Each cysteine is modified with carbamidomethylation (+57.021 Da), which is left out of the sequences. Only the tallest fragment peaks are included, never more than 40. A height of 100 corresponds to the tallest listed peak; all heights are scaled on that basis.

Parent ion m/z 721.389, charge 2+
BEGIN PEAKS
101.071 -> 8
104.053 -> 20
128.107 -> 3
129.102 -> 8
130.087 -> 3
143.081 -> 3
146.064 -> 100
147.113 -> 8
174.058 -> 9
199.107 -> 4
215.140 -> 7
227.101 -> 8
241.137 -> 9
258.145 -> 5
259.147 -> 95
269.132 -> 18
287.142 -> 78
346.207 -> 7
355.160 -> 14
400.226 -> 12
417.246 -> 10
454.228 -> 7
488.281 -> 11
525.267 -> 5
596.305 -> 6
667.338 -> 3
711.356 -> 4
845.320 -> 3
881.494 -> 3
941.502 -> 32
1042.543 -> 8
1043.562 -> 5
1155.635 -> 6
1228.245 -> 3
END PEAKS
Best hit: [Acetyl]-MILTPEQVAAAQK - confident, 99%
Modified residues: acetylation on the N-terminus | Formula: C63H108N16O20S | Bonds covered: 8 of 12 | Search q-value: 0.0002 | Source protein: Phasin (phaP1, Q0KBV4) | Taxon: Cupriavidus necator | Precursor neutral mass: 1440.763 Da
Peaks accounted for:
101.071 → immonium Q
104.053 → immonium M
129.102 → y1-H2O
130.087 → y1-NH3
143.081 → AA internal
146.064 → a1
147.113 → y1
174.058 → b1
199.107 → TP internal
215.140 → LT internal
227.101 → PE internal
258.145 → y2-NH3
259.147 → a2
269.132 → b2-H2O
287.142 → b2
346.207 → y3
355.160 → PEQ internal
400.226 → b3
417.246 → y4
454.228 → PEQV internal
488.281 → y5
525.267 → PEQVA internal
596.305 → PEQVAA internal
941.502 → y9
1042.543 → y10
1155.635 → y11

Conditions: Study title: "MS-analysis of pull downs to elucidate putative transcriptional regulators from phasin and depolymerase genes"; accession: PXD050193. The sample derives from Cupriavidus necator H16. Sample details: strain: Re2058/pCB113 (derived from H16); material: promoter pull-down eluate from crude protein extract; medium: mineral salts medium with canola oil and urea; treatment: promoter DNA pull-down. Protease: trypsin. Source instrument: Q Exactive HF. Fragments with a clear isotope pattern were recalculated as singly charged ions.